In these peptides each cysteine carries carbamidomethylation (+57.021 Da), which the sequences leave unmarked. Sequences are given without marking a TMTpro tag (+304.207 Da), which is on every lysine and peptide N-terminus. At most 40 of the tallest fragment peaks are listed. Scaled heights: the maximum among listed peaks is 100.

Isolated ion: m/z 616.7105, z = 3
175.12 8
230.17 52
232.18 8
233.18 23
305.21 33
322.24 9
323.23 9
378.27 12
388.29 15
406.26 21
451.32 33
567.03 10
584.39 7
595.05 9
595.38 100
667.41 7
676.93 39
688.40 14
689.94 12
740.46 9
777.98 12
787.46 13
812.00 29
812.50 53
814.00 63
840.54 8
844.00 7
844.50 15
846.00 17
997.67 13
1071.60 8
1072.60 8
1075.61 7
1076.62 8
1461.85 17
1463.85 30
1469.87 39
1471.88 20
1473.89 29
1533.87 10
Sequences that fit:
1. TM(+15.99)QAVNKK | high
Mods: oxidation on M2 | Calculated mass: 1847.1120 Da | Precursor error: -1.3 ppm | Bonds covered: 4 of 7 | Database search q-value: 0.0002 | Order taken from the database: M2-Q3, A4-V5, N6-K7
Peak annotations: 305.21 cleaved tag, 378.27 a1, 406.26 b1, 451.32 y1, 584.39 y5++, 595.38 parent-CH4SO+++, 688.40 b4-CH4SO, 787.46 b5-CH4SO, 997.67 y3

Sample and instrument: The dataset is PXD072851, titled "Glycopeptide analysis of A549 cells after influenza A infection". The sample: organism: Homo sapiens; influenza A virus; strain: A549; material: cells; fraction: F14. Digestion protease: trypsin. Note that fragmentation was by HCD.